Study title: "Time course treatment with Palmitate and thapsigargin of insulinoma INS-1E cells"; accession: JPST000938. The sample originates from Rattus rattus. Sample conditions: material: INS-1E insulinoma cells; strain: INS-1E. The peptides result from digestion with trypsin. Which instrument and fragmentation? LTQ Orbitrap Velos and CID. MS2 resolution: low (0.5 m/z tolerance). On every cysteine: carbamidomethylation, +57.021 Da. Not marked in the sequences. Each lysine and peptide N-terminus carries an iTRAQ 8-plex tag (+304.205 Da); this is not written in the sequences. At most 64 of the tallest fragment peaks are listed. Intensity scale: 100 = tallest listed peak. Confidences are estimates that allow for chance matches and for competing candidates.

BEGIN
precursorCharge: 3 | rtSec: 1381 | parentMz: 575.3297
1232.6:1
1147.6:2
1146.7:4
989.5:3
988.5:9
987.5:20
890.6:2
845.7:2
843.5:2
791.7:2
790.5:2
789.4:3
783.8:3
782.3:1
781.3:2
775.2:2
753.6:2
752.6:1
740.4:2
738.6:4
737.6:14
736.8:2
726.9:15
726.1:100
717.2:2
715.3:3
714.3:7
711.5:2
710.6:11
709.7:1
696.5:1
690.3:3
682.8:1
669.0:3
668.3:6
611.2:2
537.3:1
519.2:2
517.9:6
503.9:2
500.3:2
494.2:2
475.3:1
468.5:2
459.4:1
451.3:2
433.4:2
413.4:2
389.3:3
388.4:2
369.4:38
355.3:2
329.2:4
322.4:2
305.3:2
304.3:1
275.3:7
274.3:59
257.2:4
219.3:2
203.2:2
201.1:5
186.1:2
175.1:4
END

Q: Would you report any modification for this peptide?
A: None to report.

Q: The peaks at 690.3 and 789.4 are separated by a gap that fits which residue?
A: The residue mass of valine (V) is 99.1, which matches the gap of 99.1.

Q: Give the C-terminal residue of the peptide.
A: R, that is, arginine.

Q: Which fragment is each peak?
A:
ion	m/z
y1	175.1
y2	274.3
y3	389.3
y6	690.3
y7	789.4
y9	987.5
b1	737.6
b1^2+	369.4
b4^2+	517.9
b6^2+	611.2
b8^2+	726.1
y2-NH3	257.2
b1 isotope	738.6
y9 isotope	988.5

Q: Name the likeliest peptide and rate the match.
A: KPTVDADDVR
Conf.: 99%

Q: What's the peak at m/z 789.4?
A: The ion at m/z 789.4 is y7, corresponding to the last 7 residues (VDADDVR), charge 1+.

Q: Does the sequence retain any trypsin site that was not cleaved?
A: None.

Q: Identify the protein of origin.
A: Transcription initiation factor TFIID subunit 9B (Taf9b, Q62880, Rattus norvegicus), residues 63 to 72; it is shared, with other genes numbering 1.

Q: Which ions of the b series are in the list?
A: b1, b4, b6 and b8.